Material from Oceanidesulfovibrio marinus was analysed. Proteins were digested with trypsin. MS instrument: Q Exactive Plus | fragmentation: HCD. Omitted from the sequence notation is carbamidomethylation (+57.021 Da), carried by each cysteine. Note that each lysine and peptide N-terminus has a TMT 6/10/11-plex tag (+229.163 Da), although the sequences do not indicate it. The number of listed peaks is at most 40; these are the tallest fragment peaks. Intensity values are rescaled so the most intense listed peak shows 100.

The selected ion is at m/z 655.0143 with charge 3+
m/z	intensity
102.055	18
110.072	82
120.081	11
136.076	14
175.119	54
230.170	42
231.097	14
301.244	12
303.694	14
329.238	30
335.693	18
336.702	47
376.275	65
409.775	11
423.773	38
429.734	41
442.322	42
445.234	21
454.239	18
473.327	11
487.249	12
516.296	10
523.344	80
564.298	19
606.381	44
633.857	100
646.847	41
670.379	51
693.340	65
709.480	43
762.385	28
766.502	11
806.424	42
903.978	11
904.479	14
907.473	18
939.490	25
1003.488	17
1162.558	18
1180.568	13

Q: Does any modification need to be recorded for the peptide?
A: Yes: oxidation on M11.

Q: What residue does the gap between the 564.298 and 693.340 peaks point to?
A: It works out to 129.042, which fits glutamate (E) (residue mass 129.043).

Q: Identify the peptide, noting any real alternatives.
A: GNYEITEGSIM(+15.99)FK
Confidence: high
Alternatives: n/a

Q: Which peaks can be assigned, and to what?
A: 102.055 -> imm(E); 120.081 -> imm(F); 136.076 -> imm(Y); 230.170 -> cleaved tag; 303.694 -> y3-CH4SO 2+; 335.693 -> y3 2+; 376.275 -> y1; 523.344 -> y2; 564.298 -> b3; 606.381 -> y3-CH4SO; 670.379 -> y3; 693.340 -> b4; 806.424 -> b5; 907.473 -> b6; 1162.558 -> b9-H2O; 1180.568 -> b9